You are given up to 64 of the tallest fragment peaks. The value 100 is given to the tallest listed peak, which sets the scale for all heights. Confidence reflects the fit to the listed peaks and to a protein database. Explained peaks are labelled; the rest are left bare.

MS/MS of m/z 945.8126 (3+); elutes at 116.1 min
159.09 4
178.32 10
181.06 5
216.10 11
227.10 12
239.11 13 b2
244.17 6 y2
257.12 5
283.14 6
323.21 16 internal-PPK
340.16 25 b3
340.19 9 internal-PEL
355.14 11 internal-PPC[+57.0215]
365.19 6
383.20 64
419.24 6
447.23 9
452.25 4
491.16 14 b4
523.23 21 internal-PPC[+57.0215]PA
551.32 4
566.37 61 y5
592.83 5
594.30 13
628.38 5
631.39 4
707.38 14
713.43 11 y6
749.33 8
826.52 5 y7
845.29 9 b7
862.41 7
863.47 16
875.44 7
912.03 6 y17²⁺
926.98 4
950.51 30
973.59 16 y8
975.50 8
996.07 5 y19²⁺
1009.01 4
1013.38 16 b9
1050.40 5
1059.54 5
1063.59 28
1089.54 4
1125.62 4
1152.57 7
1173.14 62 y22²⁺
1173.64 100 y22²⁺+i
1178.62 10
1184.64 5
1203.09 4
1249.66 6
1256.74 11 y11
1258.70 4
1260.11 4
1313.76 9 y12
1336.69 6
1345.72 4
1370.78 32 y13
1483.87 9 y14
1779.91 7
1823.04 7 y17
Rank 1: THTC[+47.9847]PPC[+57.0215]PAPELLGGPSVFLFPPKPK, probable
Chemical formula: C130H199N31O36S2 | Precursor error: +0.9 ppm | Explained intensity: 56% | Observed mass: 2834.416 Da | Order taken from the database: T1-H2, P5-C7, P8-A9, P10-L12, P16-V18, P22-K24, P25-K26

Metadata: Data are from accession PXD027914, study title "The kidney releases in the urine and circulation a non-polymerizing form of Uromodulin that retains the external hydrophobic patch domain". The origin of the sample is Homo sapiens. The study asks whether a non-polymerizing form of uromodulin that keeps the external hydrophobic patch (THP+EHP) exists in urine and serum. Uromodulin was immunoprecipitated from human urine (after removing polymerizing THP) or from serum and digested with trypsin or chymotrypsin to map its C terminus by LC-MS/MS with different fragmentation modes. Recorded for this sample: method: Orbitrap Fusion Lumos, trypsin digest, EThcD. Enzyme used for proteolysis: trypsin. Fragmentation mode: HCD.